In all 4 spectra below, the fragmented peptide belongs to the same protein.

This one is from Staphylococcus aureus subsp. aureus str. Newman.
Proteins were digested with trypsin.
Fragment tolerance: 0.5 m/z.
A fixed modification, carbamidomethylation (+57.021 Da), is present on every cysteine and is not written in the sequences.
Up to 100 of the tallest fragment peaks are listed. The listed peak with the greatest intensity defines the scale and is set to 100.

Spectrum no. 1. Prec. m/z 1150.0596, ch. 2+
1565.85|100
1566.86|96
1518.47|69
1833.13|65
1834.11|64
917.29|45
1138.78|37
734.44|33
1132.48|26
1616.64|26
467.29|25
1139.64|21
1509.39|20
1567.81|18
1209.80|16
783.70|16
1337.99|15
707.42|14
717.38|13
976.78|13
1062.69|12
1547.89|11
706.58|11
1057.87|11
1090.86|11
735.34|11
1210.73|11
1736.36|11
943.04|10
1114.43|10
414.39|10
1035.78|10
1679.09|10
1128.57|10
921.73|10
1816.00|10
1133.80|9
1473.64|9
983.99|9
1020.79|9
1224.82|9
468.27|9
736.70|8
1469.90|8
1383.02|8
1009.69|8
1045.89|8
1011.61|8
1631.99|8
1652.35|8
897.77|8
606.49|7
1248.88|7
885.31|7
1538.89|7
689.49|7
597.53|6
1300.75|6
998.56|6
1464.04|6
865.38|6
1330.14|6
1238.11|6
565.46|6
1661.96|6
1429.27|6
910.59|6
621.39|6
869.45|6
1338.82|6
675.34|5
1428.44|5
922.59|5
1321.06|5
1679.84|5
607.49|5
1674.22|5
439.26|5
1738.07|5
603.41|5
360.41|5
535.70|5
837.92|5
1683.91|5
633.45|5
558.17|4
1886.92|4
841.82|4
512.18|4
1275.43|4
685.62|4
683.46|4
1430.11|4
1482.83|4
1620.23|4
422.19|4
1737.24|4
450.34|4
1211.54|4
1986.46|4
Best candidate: ANSGHPGLPMGAAPMAYTLWTR, 0.99
Peaks accounted for: a(5)+ = 439.26, b(5)-NH3+ = 450.34, b(5)+ = 467.29, b(5)+ isotope = 468.27, b(7)-H2O+ = 603.41, b(7)+ = 621.39, a(8)+ = 706.58, b(8)-NH3+ = 717.38, b(8)+ = 734.44, b(8)+ isotope = 735.34, y(14)++ = 783.70, y(7)+ = 910.59, y(17)++ = 917.29, y(18)-H2O++ = 976.78, y(20)++ = 1057.87, a(12)+ = 1062.69, b(12)+ = 1090.86, a(13)+ = 1133.80, y(9)+ = 1138.78, y(9)+ isotope = 1139.64, y(10)+ = 1209.80, y(10)+ isotope = 1210.73, y(12)+ = 1337.99, y(12)+ isotope = 1338.82, y(14)-H2O+ = 1547.89, y(14)+ = 1565.85, y(14)+ isotope = 1566.86, y(15)-NH3+ = 1661.96, y(15)+ = 1679.09, y(17)-NH3+ = 1816.00, y(17)+ = 1833.13, y(17)+ isotope = 1834.11

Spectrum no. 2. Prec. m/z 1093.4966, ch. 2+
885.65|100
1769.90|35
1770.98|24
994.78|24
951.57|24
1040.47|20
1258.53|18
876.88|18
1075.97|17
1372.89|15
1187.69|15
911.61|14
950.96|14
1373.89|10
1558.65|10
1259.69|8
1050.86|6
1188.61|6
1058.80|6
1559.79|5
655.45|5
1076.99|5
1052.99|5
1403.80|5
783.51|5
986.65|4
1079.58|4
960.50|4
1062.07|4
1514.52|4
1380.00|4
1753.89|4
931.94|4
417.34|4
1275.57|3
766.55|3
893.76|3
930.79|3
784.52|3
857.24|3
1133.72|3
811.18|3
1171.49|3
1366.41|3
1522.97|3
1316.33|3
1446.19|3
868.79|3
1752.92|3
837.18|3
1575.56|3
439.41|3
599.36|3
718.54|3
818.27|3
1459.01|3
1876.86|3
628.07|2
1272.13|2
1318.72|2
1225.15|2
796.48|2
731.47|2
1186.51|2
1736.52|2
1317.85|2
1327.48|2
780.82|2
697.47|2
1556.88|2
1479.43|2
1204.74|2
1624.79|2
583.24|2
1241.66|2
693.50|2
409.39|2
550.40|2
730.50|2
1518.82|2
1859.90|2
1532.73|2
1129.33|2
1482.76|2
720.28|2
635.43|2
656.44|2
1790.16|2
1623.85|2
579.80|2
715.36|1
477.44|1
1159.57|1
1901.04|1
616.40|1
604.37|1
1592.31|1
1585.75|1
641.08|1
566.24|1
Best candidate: VVSMPNWNAFEQQSEEYK, 0.99
Peaks accounted for: b(4)+ = 417.34, y(3)+ = 439.41, y(5)+ = 655.45, y(5)+ isotope = 656.44, y(6)-NH3+ = 766.55, y(6)+ = 783.51, y(6)+ isotope = 784.52, b(7)-H2O+ = 796.48, y(13)++ = 837.18, y(14)++ = 885.65, y(7)+ or b(8)-NH3+ = 911.61, y(15)++ = 950.96, y(16)++ = 994.78, y(8)+ = 1040.47, y(9)+ = 1187.69, y(9)+ isotope = 1188.61, y(11)+ = 1372.89, y(11)+ isotope = 1373.89, b(12)+ = 1403.80, y(12)+ = 1558.65, y(12)+ isotope = 1559.79, y(14)-NH3+ = 1752.92, y(14)+ = 1769.90, y(14)+ isotope = 1770.98, b(16)+ = 1876.86

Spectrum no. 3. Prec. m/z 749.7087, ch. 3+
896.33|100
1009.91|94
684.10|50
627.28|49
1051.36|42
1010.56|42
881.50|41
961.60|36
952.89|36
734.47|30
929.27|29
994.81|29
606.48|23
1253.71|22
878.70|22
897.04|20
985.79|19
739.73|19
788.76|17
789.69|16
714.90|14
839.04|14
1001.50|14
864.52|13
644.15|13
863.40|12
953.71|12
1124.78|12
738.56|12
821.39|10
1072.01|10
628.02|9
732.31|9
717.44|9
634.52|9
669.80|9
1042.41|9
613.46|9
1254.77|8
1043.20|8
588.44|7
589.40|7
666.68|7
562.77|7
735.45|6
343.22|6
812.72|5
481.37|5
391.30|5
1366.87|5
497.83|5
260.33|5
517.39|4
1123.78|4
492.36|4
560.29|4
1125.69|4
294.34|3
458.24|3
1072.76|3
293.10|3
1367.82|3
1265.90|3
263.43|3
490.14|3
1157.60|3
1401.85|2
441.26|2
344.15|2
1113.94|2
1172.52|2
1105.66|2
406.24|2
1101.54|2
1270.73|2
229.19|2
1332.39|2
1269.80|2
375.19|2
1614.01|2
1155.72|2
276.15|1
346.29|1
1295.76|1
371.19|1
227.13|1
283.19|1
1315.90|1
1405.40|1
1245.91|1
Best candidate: RFNVSEEVYEIFQNTMLK, 0.99
Peaks accounted for: y(2)+ = 260.33, y(3)+ = 391.30, y(7)++ = 441.26, b(8)++ = 481.37, y(4)+ = 492.36, y(8)++ = 497.83, b(4)+ = 517.39, y(5)-H2O+ = 588.44, y(5)+ = 606.48, b(10)++ = 627.28, y(10)++ = 644.15, b(11)++ = 684.10, y(6)-NH3+ = 717.44, y(6)+ = 734.47, y(6)+ isotope = 735.45, b(13)++ = 821.39, y(7)-NH3+ = 864.52, b(14)++ = 878.70, y(7)+ = 881.50, b(15)++ = 929.27, b(8)+ = 961.60, b(16)-H2O++ = 985.79, b(16)++ = 994.81, b(17)++ = 1051.36, y(9)-H2O+ = 1105.66, y(9)+ = 1123.78, b(9)+ = 1124.78, b(9)+ isotope = 1125.69, b(10)+ = 1253.71, b(10)+ isotope = 1254.77, b(11)+ = 1366.87

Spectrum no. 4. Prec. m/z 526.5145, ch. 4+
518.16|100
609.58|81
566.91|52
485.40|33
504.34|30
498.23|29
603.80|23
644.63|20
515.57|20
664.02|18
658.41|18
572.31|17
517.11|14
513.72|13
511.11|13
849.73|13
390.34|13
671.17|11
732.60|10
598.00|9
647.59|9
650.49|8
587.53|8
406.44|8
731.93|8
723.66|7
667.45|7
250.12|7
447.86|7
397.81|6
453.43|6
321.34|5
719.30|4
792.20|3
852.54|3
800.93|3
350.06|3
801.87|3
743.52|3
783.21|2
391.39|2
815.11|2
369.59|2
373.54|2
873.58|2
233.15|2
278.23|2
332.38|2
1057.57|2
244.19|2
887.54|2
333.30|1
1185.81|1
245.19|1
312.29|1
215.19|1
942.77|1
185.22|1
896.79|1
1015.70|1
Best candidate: NYKDELPRFELGHNGASR, 0.99
Peaks accounted for: a(2)+ = 250.12, y(6)++ = 321.34, y(7)++ = 350.06, y(4)+ = 390.34, y(4)+ isotope = 391.39, y(12)+++ = 447.86, y(13)+++ = 485.40, y(5)+ = 504.34, y(15)+++ = 566.91, b(14)+++ = 572.31, y(16)+++ = 609.58, b(5)+ = 650.49, y(17)+++ = 664.02, y(12)++ = 671.17, b(12)++ = 731.93, y(14)-H2O++ = 783.21, y(15)++ = 849.73

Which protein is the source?
Transketolase (tkt, P66962).

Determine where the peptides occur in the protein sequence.
ANSGHPGLPMGAAPMAYTLWTR (24-45), RFNVSEEVYEIFQNTMLK (284-301), NYKDELPRFELGHNGASR (339-356), VVSMPNWNAFEQQSEEYK (580-597).

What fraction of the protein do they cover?
76 out of 662 residues (11%).